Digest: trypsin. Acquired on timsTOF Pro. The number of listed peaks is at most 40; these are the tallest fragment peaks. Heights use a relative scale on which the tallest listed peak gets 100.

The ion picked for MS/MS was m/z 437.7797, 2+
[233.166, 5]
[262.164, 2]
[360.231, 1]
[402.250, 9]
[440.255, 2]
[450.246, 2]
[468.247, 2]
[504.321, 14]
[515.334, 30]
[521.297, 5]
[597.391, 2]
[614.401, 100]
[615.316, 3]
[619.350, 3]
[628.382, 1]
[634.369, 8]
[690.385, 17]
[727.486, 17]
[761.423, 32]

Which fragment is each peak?
a2	233.166
b3	360.231
y3	402.250
y4	515.334
y5	614.401
y6	727.486

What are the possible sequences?
1) FIVIVQR, probable